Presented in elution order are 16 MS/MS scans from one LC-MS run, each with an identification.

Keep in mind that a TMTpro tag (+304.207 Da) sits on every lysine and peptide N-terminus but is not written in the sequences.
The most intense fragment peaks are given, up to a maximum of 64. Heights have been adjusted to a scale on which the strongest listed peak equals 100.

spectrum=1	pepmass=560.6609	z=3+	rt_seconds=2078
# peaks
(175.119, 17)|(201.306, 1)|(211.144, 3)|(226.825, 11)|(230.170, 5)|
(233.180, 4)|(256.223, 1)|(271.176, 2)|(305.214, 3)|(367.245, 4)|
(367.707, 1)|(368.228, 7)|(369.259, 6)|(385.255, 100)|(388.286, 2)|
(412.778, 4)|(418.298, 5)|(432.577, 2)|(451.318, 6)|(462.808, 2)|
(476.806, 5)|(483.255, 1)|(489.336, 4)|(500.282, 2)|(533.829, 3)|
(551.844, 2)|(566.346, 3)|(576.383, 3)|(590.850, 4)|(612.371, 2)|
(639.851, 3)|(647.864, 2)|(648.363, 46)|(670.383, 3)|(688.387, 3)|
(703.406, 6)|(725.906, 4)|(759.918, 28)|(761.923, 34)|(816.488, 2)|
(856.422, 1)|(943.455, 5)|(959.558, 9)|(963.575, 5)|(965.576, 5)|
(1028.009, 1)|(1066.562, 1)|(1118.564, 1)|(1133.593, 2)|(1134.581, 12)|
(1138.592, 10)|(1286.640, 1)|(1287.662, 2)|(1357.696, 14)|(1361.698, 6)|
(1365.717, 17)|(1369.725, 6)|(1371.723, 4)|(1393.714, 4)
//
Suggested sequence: KSQNNDPIR
ID confidence: confident
Not ruled out: none in contention
PTMs: only the fixed ones
Theoretical neutral mass: 1678.9612 Da
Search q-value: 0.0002
Observed mass: 1678.961 Da
Interpreted peaks:
y1 175.119
y3 385.255
y4 500.282
y7 856.422
y8 943.455
b1(2+) 369.259
b2(2+) 412.778
b3(2+) 476.806
b4(2+) 533.829
b5(2+) 590.850
b6(2+) 648.363
y2-17 271.176
y3-18 367.245
y3-17 368.228
y4-17 483.255
b6-17(2+) 639.851
internal PI 211.144
cleaved tag 305.214

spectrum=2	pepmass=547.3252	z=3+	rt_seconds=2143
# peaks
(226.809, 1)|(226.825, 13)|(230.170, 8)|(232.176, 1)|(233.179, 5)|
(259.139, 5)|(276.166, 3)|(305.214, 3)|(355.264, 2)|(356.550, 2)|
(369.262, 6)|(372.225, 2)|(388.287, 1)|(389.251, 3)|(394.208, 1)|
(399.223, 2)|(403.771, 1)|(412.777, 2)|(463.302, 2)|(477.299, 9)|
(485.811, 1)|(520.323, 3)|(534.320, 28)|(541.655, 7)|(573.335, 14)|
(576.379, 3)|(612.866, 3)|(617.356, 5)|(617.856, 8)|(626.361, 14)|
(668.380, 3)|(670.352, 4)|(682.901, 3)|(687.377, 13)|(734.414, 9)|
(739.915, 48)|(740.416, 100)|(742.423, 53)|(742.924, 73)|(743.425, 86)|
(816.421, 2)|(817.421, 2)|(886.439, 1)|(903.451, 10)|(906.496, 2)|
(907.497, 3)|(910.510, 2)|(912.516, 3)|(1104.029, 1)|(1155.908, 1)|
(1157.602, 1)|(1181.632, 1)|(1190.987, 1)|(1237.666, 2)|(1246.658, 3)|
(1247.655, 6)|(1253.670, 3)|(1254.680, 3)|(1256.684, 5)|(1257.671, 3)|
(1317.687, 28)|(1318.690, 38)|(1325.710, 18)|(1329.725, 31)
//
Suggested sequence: KSENPSITR
ID confidence: confident
Not ruled out: none in contention
PTMs: only the fixed ones
Theoretical neutral mass: 1638.9550 Da
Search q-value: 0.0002
Observed mass: 1638.954 Da
Interpreted peaks:
y2 276.166
y3 389.251
y5 573.335
y6 687.377
y7 816.421
y8 903.451
b1(2+) 369.262
b2(2+) 412.777
b3(2+) 477.299
b4(2+) 534.320
b6(2+) 626.361
b7(2+) 682.901
y2-17 259.139
y3-17 372.225
y6-17 670.352
b2-18(2+) 403.771
b6-18(2+) 617.356
cleaved tag 305.214

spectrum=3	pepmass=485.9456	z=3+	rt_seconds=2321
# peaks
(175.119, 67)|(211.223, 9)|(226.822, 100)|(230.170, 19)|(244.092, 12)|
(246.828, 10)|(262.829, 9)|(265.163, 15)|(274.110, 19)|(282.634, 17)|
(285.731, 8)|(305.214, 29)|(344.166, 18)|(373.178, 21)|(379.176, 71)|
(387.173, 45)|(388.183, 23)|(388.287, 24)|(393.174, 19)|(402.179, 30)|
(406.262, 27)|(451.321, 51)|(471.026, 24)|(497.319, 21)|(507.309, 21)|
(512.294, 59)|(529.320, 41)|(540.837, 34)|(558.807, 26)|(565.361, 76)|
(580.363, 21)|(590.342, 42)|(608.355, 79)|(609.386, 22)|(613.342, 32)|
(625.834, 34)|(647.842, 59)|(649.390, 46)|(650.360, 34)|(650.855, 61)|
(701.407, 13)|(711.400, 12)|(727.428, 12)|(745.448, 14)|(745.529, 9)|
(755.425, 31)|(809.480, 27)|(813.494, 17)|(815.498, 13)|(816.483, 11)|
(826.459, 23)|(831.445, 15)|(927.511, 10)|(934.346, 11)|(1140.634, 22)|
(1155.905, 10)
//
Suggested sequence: TTTFATPTRR
ID confidence: confident
Not ruled out: none in contention
PTMs: only the fixed ones
Theoretical neutral mass: 1454.8166 Da
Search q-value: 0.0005
Observed mass: 1454.815 Da
Interpreted peaks:
y1 175.119
y4 529.320
y4(2+) 265.163
y6 701.407
b1 406.262
b2 507.309
b3 608.355
b4 755.425
b5 826.459
b6 927.511
y4-17 512.294
y5-17 613.342
y7-17 831.445
b3-18 590.342
a3 580.363
a4 727.428
cleaved tag 305.214

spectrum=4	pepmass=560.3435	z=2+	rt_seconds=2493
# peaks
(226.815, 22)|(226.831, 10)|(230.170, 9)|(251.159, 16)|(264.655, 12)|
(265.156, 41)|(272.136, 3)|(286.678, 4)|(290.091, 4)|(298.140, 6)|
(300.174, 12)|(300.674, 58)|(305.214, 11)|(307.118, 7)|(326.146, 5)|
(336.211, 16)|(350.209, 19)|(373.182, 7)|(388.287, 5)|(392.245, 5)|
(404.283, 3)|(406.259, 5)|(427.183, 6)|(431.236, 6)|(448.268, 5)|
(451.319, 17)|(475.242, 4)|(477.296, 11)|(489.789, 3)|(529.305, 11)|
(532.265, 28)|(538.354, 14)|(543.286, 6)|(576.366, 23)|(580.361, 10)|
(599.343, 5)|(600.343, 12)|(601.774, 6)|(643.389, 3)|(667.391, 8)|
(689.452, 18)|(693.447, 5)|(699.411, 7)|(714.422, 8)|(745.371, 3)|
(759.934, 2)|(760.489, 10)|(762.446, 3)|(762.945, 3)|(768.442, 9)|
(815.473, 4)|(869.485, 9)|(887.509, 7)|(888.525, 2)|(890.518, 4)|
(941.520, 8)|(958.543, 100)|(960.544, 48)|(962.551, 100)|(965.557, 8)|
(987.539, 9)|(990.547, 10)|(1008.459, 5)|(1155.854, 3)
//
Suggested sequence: TAVLAQGR
ID confidence: probable
Not ruled out: none in contention
PTMs: only the fixed ones
Theoretical neutral mass: 1118.6732 Da
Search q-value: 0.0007
Observed mass: 1118.672 Da
Interpreted peaks:
y4 431.236
y6 643.389
y7 714.422
b1 406.259
b2 477.296
b3 576.366
b4 689.452
b5 760.489
cleaved tag 305.214
Another precursor seems to contribute: SHAVLTTESK, charge 3, m/z 561.00; its peaks: y1 451.319, b2 529.305, y2 538.354, b3 600.343, y3 667.391, b4 699.411, y4 768.442, y5 869.485

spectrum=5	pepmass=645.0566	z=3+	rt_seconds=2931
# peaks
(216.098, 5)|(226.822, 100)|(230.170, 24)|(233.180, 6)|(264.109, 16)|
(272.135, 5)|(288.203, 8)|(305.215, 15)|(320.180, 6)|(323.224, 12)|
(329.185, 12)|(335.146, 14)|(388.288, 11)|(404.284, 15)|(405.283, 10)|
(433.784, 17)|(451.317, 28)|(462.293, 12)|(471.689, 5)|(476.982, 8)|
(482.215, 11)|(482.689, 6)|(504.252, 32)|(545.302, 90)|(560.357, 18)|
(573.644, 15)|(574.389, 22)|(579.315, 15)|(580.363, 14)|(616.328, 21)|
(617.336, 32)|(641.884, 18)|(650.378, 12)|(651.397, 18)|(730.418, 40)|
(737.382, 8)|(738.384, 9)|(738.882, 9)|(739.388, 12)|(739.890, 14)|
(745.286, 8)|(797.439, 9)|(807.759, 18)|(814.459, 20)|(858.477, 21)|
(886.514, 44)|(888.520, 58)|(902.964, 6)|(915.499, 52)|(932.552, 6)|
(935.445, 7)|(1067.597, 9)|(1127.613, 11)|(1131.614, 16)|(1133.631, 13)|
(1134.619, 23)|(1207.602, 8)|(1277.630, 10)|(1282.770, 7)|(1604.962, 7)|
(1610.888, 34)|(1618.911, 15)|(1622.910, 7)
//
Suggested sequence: KEGPVYAEK
ID confidence: probable
Not ruled out: none in contention
PTMs: only the fixed ones
Theoretical neutral mass: 1932.1502 Da
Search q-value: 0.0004
Observed mass: 1932.148 Da
Interpreted peaks:
y1 451.317
y2 580.363
y3 651.397
y4 814.459
y7 1067.597
b2(2+) 433.784
b3(2+) 462.293
b5(2+) 560.357
b6 1282.770
b6(2+) 641.884
y4-17 797.439
cleaved tag 305.215

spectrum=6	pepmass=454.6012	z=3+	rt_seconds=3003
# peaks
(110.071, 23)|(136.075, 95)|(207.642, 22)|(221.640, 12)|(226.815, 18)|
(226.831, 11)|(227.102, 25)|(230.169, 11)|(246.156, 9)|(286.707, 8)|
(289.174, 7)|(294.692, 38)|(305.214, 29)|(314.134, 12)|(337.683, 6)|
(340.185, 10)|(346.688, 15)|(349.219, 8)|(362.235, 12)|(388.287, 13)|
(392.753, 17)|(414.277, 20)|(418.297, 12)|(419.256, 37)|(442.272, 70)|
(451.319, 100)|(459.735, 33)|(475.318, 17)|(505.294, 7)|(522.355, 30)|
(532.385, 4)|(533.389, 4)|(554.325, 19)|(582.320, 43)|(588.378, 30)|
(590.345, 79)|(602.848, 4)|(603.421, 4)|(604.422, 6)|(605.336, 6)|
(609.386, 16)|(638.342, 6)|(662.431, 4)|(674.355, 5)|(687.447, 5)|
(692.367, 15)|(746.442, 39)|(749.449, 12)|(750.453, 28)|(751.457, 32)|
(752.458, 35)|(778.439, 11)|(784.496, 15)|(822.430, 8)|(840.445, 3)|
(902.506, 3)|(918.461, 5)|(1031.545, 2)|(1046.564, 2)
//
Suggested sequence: GIDYSAK
ID confidence: confident
Not ruled out: none in contention
PTMs: only the fixed ones
Theoretical neutral mass: 1360.7848 Da
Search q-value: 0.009
Observed mass: 1360.782 Da
Interpreted peaks:
y1 451.319
y2 522.355
y3 609.386
b1 362.235
b2 475.318
b3 590.345
b5 840.445
b5-18 822.430
imm. Y 136.075
cleaved tag 305.214
Another precursor seems to contribute: HYSPEIPVHK, charge 4, m/z 454.52; its peaks: y2 588.378, b2 605.336, y3 687.447, b3 692.367, y4 784.496, b5 918.461, b6 1031.545

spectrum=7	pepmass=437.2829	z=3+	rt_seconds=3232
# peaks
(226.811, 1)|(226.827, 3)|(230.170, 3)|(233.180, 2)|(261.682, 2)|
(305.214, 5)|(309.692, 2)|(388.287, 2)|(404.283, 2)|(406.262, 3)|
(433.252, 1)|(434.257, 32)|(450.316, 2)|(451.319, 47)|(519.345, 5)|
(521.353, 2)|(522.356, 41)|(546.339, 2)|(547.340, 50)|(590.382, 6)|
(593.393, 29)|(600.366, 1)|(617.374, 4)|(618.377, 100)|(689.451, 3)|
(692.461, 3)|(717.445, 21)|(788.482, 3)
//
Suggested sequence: EIAVAAK
ID confidence: confident
Not ruled out: none in contention
PTMs: only the fixed ones
Theoretical neutral mass: 1308.8262 Da
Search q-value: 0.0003
Observed mass: 1308.827 Da
Interpreted peaks:
y1 451.319
y2 522.356
y2(2+) 261.682
y3 593.393
y4 692.461
b1 434.257
b2 547.340
b3 618.377
b4 717.445
b5 788.482
b3-18 600.366
a1 406.262
a2 519.345
a3 590.382
a4 689.451
cleaved tag 305.214

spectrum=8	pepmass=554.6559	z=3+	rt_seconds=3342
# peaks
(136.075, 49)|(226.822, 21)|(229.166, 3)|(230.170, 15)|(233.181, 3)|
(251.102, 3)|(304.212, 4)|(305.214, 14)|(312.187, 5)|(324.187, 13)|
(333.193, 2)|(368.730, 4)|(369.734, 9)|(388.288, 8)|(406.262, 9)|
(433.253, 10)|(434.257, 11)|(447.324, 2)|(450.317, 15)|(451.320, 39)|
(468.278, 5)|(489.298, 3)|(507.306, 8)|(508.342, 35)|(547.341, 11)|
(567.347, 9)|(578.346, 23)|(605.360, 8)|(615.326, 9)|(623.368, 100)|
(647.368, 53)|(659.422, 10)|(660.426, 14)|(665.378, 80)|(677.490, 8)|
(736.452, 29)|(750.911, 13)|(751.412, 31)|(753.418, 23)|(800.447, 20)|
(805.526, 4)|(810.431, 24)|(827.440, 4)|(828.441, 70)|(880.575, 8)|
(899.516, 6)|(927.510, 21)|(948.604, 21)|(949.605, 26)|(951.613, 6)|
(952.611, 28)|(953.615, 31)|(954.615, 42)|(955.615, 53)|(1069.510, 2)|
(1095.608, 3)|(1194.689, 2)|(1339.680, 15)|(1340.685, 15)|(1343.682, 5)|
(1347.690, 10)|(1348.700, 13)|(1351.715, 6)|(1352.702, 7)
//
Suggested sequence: YVVEEMRK
ID confidence: probable
Not ruled out: none in contention
PTMs: only the fixed ones
Theoretical neutral mass: 1660.9468 Da
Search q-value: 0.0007
Observed mass: 1660.946 Da
Interpreted peaks:
y1 451.320
y2(2+) 304.212
y3(2+) 369.734
y4(2+) 434.257
y6 1095.608
y7 1194.689
b1 468.278
b2 567.347
imm. Y 136.075
cleaved tag 305.214

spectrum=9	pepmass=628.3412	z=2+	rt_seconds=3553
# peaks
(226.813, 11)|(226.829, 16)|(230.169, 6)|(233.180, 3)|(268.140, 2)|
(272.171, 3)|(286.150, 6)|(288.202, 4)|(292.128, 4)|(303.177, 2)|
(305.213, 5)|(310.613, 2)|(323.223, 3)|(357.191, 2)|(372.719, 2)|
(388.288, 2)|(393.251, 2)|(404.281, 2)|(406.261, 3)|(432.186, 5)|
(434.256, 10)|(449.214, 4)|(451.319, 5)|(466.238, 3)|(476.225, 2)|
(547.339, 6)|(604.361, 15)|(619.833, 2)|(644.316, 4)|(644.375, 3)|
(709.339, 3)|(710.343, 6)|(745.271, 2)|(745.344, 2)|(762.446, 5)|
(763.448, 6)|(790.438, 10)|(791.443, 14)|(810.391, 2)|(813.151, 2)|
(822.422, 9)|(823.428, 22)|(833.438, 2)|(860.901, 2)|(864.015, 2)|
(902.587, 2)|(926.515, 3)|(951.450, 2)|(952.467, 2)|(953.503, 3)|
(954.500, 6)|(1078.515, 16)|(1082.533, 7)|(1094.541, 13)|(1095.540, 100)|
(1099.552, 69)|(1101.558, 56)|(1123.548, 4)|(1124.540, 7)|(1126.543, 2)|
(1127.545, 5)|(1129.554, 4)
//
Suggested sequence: ELGWYQR
ID confidence: probable
Not ruled out: none in contention
PTMs: only the fixed ones
Theoretical neutral mass: 1254.6682 Da
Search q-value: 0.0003
Observed mass: 1254.668 Da
Interpreted peaks:
y2 303.177
y3 466.238
y5 709.339
y6 822.422
b1 434.256
b2 547.339
b3 604.361
b4 790.438
b5 953.503
y2-17 286.150
y3-17 449.214
a1 406.261
a4 762.446
cleaved tag 305.213

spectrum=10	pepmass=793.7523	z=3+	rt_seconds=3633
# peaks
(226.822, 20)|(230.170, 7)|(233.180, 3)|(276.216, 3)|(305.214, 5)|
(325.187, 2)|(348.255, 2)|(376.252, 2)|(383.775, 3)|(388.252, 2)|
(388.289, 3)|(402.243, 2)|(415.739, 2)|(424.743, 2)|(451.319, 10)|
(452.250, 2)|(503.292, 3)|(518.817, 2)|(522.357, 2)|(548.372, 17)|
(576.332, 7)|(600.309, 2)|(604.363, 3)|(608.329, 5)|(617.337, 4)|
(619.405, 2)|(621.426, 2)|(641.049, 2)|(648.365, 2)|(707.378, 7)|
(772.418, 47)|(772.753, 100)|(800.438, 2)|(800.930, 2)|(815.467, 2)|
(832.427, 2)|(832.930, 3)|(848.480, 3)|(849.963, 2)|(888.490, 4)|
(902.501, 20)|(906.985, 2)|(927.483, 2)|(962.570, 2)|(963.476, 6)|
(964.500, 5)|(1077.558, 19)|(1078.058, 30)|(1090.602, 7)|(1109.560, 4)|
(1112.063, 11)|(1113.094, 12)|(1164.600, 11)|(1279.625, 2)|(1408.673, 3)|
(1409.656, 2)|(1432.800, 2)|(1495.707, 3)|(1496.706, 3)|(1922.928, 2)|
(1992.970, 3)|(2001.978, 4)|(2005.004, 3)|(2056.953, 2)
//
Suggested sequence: M(ox)KSEDFDSVVNTNLR
ID confidence: probable
Not ruled out: none in contention
PTMs: oxidation on M1
Theoretical neutral mass: 2378.2397 Da
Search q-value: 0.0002
Observed mass: 2378.235 Da
Interpreted peaks:
y3 402.243
y4 503.292
y5 617.337
y7 815.467
y8 902.501
y10 1164.600
y11 1279.625
y12 1408.673
y13 1495.707
y14(2+) 964.500
b1 452.250
b5(2+) 608.329
b9(2+) 832.427
y5-17 600.309
prec-64(3+) 772.418
cleaved tag 305.214
prec-64(3+) M+1 772.753
b9(2+) M+1 832.930
y13 M+1 1496.706

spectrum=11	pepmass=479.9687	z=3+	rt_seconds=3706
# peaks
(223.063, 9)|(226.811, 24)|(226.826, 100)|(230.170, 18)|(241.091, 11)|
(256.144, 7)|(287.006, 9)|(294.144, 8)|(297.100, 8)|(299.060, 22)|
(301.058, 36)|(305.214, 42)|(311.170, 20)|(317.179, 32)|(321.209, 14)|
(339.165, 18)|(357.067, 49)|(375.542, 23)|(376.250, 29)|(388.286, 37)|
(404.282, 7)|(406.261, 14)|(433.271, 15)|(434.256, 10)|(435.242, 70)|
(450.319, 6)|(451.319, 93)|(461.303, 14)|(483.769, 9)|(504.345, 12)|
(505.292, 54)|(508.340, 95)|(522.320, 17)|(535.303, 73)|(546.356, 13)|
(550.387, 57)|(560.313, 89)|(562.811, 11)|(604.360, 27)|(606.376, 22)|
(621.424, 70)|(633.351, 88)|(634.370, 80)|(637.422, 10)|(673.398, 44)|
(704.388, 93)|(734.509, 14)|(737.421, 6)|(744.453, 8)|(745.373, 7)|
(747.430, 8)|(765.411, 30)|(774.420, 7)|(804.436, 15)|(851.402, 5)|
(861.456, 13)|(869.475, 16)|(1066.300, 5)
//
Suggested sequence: AEQALAKV
ID confidence: confident
Not ruled out: none in contention
PTMs: only the fixed ones
Theoretical neutral mass: 1436.8848 Da
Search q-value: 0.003
Observed mass: 1436.884 Da
Interpreted peaks:
y2 550.387
y3 621.424
y4 734.509
b1 376.250
b2 505.292
b3 633.351
b4 704.388
cleaved tag 305.214

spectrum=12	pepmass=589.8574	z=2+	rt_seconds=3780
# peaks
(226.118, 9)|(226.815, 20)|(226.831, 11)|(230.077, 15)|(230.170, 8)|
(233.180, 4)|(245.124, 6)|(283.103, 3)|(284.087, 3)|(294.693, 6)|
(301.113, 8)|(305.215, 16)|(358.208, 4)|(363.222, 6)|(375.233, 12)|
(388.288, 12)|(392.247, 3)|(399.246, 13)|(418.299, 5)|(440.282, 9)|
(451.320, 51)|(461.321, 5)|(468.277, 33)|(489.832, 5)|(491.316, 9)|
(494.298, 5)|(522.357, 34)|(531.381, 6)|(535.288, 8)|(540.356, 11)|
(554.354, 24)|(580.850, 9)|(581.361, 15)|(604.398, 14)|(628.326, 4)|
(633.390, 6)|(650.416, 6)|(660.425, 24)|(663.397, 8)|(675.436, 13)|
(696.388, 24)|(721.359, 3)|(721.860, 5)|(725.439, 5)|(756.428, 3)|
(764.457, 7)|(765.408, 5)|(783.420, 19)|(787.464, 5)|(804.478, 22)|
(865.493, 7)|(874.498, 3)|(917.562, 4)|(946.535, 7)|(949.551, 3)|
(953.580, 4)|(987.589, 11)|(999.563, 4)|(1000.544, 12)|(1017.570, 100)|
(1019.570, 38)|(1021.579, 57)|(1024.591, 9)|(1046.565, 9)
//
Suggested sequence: SVIAELSR
ID confidence: probable
Not ruled out: none in contention
PTMs: only the fixed ones
Theoretical neutral mass: 1177.6991 Da
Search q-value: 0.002
Observed mass: 1177.700 Da
Interpreted peaks:
y3 375.233
y7 787.464
b1 392.247
b2 491.316
b3 604.398
b4 675.436
b5 804.478
b6 917.562
y2-17 245.124
y3-17 358.208
prec-18(2+) 580.850
cleaved tag 305.215

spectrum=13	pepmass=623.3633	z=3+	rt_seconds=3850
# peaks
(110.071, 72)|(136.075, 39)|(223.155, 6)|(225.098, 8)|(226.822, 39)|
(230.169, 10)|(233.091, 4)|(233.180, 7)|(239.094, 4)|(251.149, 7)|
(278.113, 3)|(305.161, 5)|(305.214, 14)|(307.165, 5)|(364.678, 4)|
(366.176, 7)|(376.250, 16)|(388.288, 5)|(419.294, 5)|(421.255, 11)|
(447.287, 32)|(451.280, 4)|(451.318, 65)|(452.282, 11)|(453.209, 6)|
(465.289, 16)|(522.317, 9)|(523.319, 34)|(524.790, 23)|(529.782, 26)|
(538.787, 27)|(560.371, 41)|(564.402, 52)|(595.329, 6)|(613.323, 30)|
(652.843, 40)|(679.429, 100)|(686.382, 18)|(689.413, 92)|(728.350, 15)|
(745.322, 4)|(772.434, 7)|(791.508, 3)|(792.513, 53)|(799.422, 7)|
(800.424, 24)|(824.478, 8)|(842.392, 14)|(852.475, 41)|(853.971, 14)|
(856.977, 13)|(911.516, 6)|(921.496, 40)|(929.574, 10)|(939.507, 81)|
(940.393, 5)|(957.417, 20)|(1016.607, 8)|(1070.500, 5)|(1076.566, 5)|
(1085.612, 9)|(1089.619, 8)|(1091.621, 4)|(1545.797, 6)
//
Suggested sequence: AAIEYSHIDIK
ID confidence: confident
Not ruled out: none in contention
PTMs: only the fixed ones
Theoretical neutral mass: 1867.0700 Da
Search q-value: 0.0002
Observed mass: 1867.068 Da
Interpreted peaks:
y1 451.318
y2 564.402
y3 679.429
y4 792.513
y5 929.574
y5(2+) 465.289
y6 1016.607
b1 376.250
b2 447.287
b3 560.371
b4 689.413
b5 852.475
b6 939.507
b7 1076.566
b7(2+) 538.787
b8(2+) 595.329
b9(2+) 652.843
b6-18 921.496
b7-18(2+) 529.782
a2 419.294
a5 824.478
a6 911.516
internal HI-28 223.155
internal SH 225.098
internal HI 251.149
internal HID 366.176
internal SHID 453.209
imm. H 110.071
imm. Y 136.075
cleaved tag 305.214

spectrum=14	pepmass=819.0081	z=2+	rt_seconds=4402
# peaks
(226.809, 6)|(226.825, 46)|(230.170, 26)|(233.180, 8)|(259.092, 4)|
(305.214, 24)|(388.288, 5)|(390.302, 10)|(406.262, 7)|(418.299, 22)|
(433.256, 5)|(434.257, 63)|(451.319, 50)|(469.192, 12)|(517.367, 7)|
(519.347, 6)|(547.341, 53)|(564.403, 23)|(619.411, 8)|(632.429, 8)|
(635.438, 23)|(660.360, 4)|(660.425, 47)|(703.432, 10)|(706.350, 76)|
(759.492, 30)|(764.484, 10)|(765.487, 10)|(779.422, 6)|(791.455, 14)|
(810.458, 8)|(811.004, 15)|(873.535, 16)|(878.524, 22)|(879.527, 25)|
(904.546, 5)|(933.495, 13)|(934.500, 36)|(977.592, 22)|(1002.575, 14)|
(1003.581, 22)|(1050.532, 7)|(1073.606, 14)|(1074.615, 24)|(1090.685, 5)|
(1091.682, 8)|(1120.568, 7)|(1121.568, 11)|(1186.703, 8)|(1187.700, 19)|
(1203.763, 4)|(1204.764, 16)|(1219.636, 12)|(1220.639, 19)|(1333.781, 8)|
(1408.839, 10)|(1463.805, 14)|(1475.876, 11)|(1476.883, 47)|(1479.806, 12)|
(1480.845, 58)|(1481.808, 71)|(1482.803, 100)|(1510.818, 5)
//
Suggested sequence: ELIVNEALK
ID confidence: confident
Not ruled out: none in contention
PTMs: only the fixed ones
Theoretical neutral mass: 1636.0057 Da
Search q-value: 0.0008
Observed mass: 1636.002 Da
Interpreted peaks:
y1 451.319
y2 564.403
y3 635.438
y4 764.484
y5 878.524
y6 977.592
y7 1090.685
y8 1203.763
b1 434.257
b2 547.341
b3 660.425
b4 759.492
b5 873.535
b6 1002.575
b7 1073.606
b8 1186.703
a1 406.262
a2 519.347
a3 632.429
cleaved tag 305.214

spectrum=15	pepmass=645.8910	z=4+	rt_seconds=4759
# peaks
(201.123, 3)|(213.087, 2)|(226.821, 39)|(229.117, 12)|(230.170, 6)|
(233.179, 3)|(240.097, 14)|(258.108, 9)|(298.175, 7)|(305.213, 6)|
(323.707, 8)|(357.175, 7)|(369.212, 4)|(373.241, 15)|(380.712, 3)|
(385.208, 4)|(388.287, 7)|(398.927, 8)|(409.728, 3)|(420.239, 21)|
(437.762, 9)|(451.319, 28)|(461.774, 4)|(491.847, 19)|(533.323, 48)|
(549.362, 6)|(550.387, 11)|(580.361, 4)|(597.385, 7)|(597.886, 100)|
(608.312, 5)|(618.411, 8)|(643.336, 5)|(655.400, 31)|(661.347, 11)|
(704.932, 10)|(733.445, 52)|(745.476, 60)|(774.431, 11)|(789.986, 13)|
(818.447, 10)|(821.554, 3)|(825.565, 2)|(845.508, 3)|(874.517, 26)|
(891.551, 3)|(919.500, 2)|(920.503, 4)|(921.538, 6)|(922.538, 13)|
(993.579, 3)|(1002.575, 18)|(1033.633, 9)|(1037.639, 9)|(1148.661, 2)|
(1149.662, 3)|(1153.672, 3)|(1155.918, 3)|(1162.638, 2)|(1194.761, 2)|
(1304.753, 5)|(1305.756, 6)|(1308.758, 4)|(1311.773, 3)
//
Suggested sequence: DIIVEQLGVDPDKVK
ID confidence: confident
Not ruled out: none in contention
PTMs: only the fixed ones
Theoretical neutral mass: 2579.5356 Da
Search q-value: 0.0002
Observed mass: 2579.535 Da
Interpreted peaks:
y1 451.319
y2 550.387
y3(2+) 491.847
y4(2+) 549.362
y5 1194.761
y5(2+) 597.886
y5(3+) 398.927
y6(2+) 655.400
y7(2+) 704.932
y8(2+) 733.445
y9(2+) 789.986
b1 420.239
b2 533.323
b4 745.476
b5 874.517
b6 1002.575
y10-17(2+) 845.508
a3 618.411
internal VE-28 201.123
internal DP 213.087
internal VE 229.117
internal EQ-18 240.097
internal EQ 258.108
internal VEQ 357.175
internal LGVD 385.208
cleaved tag 305.213

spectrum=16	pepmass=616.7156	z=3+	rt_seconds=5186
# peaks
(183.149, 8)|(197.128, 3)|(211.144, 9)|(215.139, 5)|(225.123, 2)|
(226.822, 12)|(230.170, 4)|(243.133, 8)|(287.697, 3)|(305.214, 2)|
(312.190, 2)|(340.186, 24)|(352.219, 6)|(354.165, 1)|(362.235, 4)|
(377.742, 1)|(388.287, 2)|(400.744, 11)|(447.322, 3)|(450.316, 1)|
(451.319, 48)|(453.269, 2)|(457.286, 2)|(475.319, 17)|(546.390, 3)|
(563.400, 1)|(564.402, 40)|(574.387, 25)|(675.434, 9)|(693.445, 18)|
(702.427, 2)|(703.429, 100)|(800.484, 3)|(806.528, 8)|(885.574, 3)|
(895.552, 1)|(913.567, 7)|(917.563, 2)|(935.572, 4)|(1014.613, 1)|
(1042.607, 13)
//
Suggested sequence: GLVEPLELELK
ID confidence: confident
Not ruled out: none in contention
PTMs: only the fixed ones
Theoretical neutral mass: 1847.1265 Da
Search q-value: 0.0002
Observed mass: 1847.125 Da
Interpreted peaks:
y1 451.319
y2 564.402
y3 693.445
y4 806.528
y5 935.572
b1 362.235
b2 475.319
b3 574.387
b4 703.429
b5 800.484
b6 913.567
b7 1042.607
y3-18 675.434
y5-18 917.563
b6-18 895.552
a2 447.322
a3 546.390
a6 885.574
a7 1014.613
internal PL-28 183.149
internal PL 211.144
internal LE-28 215.139
internal LE-18 225.123
internal LE 243.133
internal EPL 340.186
internal PLEL 453.269
cleaved tag 305.214

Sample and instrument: Sample from Bdellovibrio bacteriovorus HD100. Protease: trypsin. Source instrument: Orbitrap Fusion Lumos.